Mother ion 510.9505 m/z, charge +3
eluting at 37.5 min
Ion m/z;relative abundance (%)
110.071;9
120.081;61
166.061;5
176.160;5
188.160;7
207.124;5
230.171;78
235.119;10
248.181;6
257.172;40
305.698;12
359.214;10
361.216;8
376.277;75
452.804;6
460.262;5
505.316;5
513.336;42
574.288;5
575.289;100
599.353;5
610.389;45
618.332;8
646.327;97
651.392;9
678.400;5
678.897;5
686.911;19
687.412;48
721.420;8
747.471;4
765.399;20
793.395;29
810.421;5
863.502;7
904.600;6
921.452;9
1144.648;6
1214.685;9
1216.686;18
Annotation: 575.289 b3, 646.327 b4, 230.171 intact tag, 376.277 y1, 120.081 F immonium, 610.389 y3, 513.336 y2, 257.172 y2^2, 793.395 b5, 765.399 a5, 305.698 y3^2, 359.214 b1, 235.119 internal-PH, 110.071 H immonium, 921.452 b6, 721.420 y4-NH3, 361.216 y4-NH3^2, 618.332 a4, 460.262 b2, 207.124 internal-PH-CO
Candidate sequences:
  [TMT6plex]-ETDAFQPHK[TMT6plex] [99%]
Modifications: a TMT 6/10/11-plex tag on the N-terminus and a TMT 6/10/11-plex tag on K9
Molecular formula: C63[13C]8H109N15[15N]2O20
Theoretical neutral mass: 1529.8244 Da
Explained intensity: 78%
Cleavages seen: 8 of 8
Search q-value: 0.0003
From protein: Nidogen-1 (NID1, P14543)
Location: 1183-1191
Organism: Homo sapiens
Measured neutral mass: 1529.830 Da

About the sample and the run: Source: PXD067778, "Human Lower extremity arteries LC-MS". Sample species: Homo sapiens. Recorded for this sample: material: lower extremity artery. The digestion used trypsin. Mass spectrometer TripleTOF 5600, fragmentation HCD.